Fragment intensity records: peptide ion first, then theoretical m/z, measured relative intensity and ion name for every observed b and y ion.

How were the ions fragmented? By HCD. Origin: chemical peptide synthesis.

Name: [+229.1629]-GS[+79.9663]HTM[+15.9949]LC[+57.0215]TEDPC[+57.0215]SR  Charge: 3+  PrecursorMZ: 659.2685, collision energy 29
175.12|0.120 (y(1));
260.12|0.030 (y(4) 2+);
262.15|0.030 (y(2));
296.13|0.030 (b(3) 2+);
346.65|0.120 (b(4) 2+);
420.17|0.260 (b(5) 2+);
422.18|0.020 (y(3));
454.19|0.020 (b(2));
476.71|0.180 (b(6) 2+);
512.69|0.030 (y(8) 2+);
519.23|1.000 (y(4));
556.73|0.070 (b(7) 2+);
634.26|0.150 (y(5));
693.28|0.020 (y(11) 2+);
729.29|0.140 (b(10) 2+);
763.30|0.110 (y(6));
864.35|0.270 (y(7));
952.42|0.030 (b(6));
1024.38|0.180 (y(8));
1137.47|0.100 (y(9))

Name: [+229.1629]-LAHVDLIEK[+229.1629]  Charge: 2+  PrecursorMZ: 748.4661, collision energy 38
343.25|1.000 (b(1));
376.28|0.690 (y(1));
383.23|0.060 (b(5) 2+);
414.29|0.660 (b(2));
496.31|0.030 (b(7) 2+);
505.32|0.420 (y(2));
551.35|0.430 (b(3));
618.40|0.220 (y(3));
650.42|0.130 (b(4));
731.49|0.240 (y(4));
765.45|0.330 (b(5));
846.51|0.230 (y(5));
878.53|0.100 (b(6));
945.58|0.100 (y(6));
991.61|0.040 (b(7));
1082.64|0.050 (y(7));
1120.66|0.020 (b(8));
1153.68|0.030 (y(8))

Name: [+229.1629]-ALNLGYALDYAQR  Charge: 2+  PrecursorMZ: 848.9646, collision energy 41
175.12|0.540 (y(1));
301.21|0.660 (b(1));
303.18|0.060 (y(2));
374.21|0.080 (y(3));
414.29|0.350 (b(2));
528.33|0.560 (b(3));
537.28|1.000 (y(4));
641.42|0.150 (b(4));
652.30|0.070 (y(5));
698.44|0.430 (b(5));
765.39|0.040 (y(6));
836.43|0.070 (y(7));
861.50|0.230 (b(6));
932.54|0.180 (b(7));
999.49|0.050 (y(8));
1045.62|0.040 (b(8));
1056.51|0.120 (y(9));
1160.65|0.170 (b(9));
1169.59|0.070 (y(10));
1283.64|0.060 (y(11));
1396.72|0.050 (y(12))

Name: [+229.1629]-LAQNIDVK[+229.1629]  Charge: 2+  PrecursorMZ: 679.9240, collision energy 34
343.25|0.470 (b(1));
376.28|0.370 (y(1));
414.29|0.320 (b(2));
475.34|1.000 (y(2));
542.35|0.230 (b(3));
590.37|0.300 (y(3));
656.39|0.270 (b(4));
703.46|0.120 (y(4));
769.48|0.160 (b(5));
817.50|0.230 (y(5));
884.50|0.830 (b(6));
945.56|0.180 (y(6));
983.57|0.170 (b(7));
1016.59|0.450 (y(7))

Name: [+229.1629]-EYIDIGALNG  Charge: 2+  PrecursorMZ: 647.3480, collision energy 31
190.08|0.160 (y(2));
303.17|0.040 (y(3));
359.21|0.030 (b(1));
522.28|0.060 (b(2));
635.36|0.110 (b(3));
750.39|0.770 (b(4));
863.47|0.180 (b(5));
920.49|0.630 (b(6));
991.53|1.000 (b(7));
1104.61|0.140 (b(8))

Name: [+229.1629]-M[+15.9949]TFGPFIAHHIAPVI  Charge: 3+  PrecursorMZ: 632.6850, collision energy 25
132.10|0.100 (y(1));
231.17|0.020 (y(2));
328.22|0.300 (y(3));
399.26|0.040 (y(4));
624.33|0.050 (b(9) 2+);
682.34|0.060 (b(4));
692.86|0.180 (b(10) 2+);
749.40|0.200 (b(11) 2+);
784.92|1.000 (b(12) 2+);
786.46|0.020 (y(7));
857.50|0.020 (y(8));
882.98|0.180 (b(14) 2+);
926.46|0.040 (b(6))

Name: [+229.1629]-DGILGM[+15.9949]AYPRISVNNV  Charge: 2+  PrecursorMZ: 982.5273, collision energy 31
232.13|0.050 (y(2));
345.20|0.930 (b(1));
346.17|0.050 (y(3));
402.22|0.410 (b(2));
445.24|0.020 (y(4));
515.30|1.000 (b(3));
532.27|0.020 (y(5));
628.39|0.630 (b(4));
660.35|0.090 (b(10) 2+);
685.41|0.230 (b(5));
716.89|0.020 (b(11) 2+);
760.41|0.040 (b(12) 2+);
801.46|0.030 (y(7));
809.94|0.050 (b(13) 2+);
832.44|0.100 (b(6));
866.97|0.100 (b(14) 2+);
898.51|0.400 (y(8));
903.48|0.160 (b(7));
923.99|0.140 (b(15) 2+);
1061.57|0.150 (y(9));
1066.54|0.210 (b(8));
1132.61|0.170 (y(10));
1279.65|0.020 (y(11));
1336.67|0.100 (y(12));
1449.75|0.090 (y(13));
1619.86|0.060 (y(15))

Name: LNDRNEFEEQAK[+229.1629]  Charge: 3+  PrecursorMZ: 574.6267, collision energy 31
224.16|0.030 (y(2) 2+);
228.13|0.040 (b(2));
288.19|0.040 (y(3) 2+);
371.68|0.060 (b(6) 2+);
376.28|0.720 (y(1));
445.21|0.040 (b(7) 2+);
447.31|1.000 (y(2));
499.26|0.030 (b(4));
509.73|0.090 (b(8) 2+);
575.37|0.390 (y(3));
613.31|0.030 (b(5));
638.28|0.010 (b(10) 2+);
673.80|0.020 (b(11) 2+);
690.36|0.010 (y(9) 2+);
704.41|0.250 (y(4));
742.35|0.360 (b(6));
747.87|0.060 (y(10) 2+);
804.89|0.070 (y(11) 2+);
833.46|0.070 (y(5));
889.42|0.330 (b(7));
1018.46|0.420 (b(8));
1147.50|0.240 (b(9));
1275.56|0.010 (b(10))

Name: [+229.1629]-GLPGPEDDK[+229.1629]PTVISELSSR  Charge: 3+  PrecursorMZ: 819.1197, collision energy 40
175.12|0.270 (y(1));
262.15|0.060 (y(2));
287.19|1.000 (b(1));
349.18|0.070 (y(3));
400.28|0.800 (b(2));
462.27|0.250 (y(4));
497.33|0.040 (b(3));
554.35|0.180 (b(4));
591.31|0.050 (y(5));
678.34|0.140 (y(6));
684.38|0.170 (b(9) 2+);
723.43|0.410 (y(11) 2+);
732.91|0.010 (b(10) 2+);
780.45|0.040 (b(6));
780.94|0.090 (y(12) 2+);
783.43|0.060 (b(11) 2+);
791.43|0.120 (y(7));
832.97|0.060 (b(12) 2+);
838.46|0.030 (y(13) 2+);
889.51|0.030 (b(13) 2+);
890.49|0.070 (y(8));
895.47|0.090 (b(7));
933.02|0.020 (b(14) 2+);
951.50|0.050 (y(15) 2+);
980.02|0.050 (y(16) 2+);
991.54|0.060 (y(9));
997.55|0.020 (b(15) 2+);
1010.50|0.160 (b(8));
1028.54|0.130 (y(17) 2+);
1088.59|0.330 (y(10));
1141.12|0.020 (b(18) 2+);
1445.85|0.030 (y(11))

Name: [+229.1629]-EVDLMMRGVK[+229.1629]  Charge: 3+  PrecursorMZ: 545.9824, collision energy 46
344.74|0.010 (y(4) 2+);
359.21|0.270 (b(1));
376.28|0.280 (y(1));
410.26|0.020 (y(5) 2+);
458.28|0.120 (b(2));
475.34|0.060 (y(2));
475.78|0.020 (y(6) 2+);
552.79|0.020 (b(7) 2+);
573.31|1.000 (b(3));
581.30|0.010 (b(8) 2+);
589.83|0.010 (y(8) 2+);
639.37|0.030 (y(9) 2+);
686.39|0.300 (b(4));
817.43|0.120 (b(5));
948.47|0.020 (b(6))

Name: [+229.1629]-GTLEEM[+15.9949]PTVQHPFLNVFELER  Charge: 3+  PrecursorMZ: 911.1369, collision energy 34
175.12|0.160 (y(1));
304.16|0.020 (y(2));
388.24|0.050 (b(2));
417.25|0.100 (y(3));
501.32|0.100 (b(3));
546.29|0.040 (y(4));
630.37|0.170 (b(4));
632.34|0.090 (y(10) 2+);
693.36|0.110 (y(5));
700.87|0.070 (y(11) 2+);
734.87|0.050 (b(11) 2+);
759.41|0.360 (b(5));
792.43|0.050 (y(6));
814.43|0.050 (y(13) 2+);
906.47|0.530 (y(7));
913.47|0.050 (b(14) 2+);
1019.55|0.100 (y(8));
1020.03|0.020 (b(16) 2+);
1104.54|0.050 (b(8));
1166.62|0.110 (y(9));
1203.61|0.090 (b(9));
1263.67|1.000 (y(10));
1331.67|0.120 (b(10));
1400.73|0.130 (y(11));
1528.79|0.050 (y(12))

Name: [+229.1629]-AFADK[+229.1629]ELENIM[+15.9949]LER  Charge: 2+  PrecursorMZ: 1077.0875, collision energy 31
175.12|0.780 (y(1));
301.21|0.290 (b(1));
304.16|0.080 (y(2));
417.25|0.100 (y(3));
448.28|0.250 (b(2));
519.31|0.170 (b(3));
564.28|0.070 (y(4));
634.34|1.000 (b(4));
677.37|0.060 (y(5));
738.91|0.110 (b(9) 2+);
760.42|0.840 (y(10) 2+);
791.41|0.190 (y(6));
795.45|0.090 (b(10) 2+);
853.45|0.060 (y(12) 2+);
868.97|0.080 (b(11) 2+);
925.51|0.060 (b(12) 2+);
926.99|0.180 (y(13) 2+);
990.03|0.090 (b(13) 2+);
1120.64|0.280 (b(6));
1233.72|0.140 (b(7));
1362.77|0.280 (b(8));
1476.81|0.110 (b(9));
1519.84|0.160 (y(10));
1589.89|0.110 (b(10))

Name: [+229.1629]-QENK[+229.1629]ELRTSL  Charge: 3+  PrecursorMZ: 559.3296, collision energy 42
132.10|0.140 (y(1));
219.13|0.160 (y(2));
358.23|0.300 (b(1));
476.28|0.240 (y(4));
479.79|0.440 (b(4) 2+);
487.27|0.230 (b(2));
538.34|0.040 (y(7) 2+);
544.31|1.000 (b(5) 2+);
589.37|0.380 (y(5));
595.36|0.130 (y(8) 2+);
600.85|0.320 (b(6) 2+);
659.88|0.140 (y(9) 2+);
718.41|0.060 (y(6))

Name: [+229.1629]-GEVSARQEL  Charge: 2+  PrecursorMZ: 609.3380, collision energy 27
132.10|0.040 (y(1));
261.14|0.030 (y(2));
287.19|0.050 (b(1));
389.20|0.080 (y(3));
415.24|0.560 (b(6) 2+);
416.23|0.230 (b(2));
479.27|0.220 (b(7) 2+);
515.30|0.160 (b(3));
543.79|1.000 (b(8) 2+);
602.33|0.150 (b(4));
673.37|0.140 (b(5));
703.37|0.080 (y(6));
802.44|0.120 (y(7));
829.47|0.040 (b(6))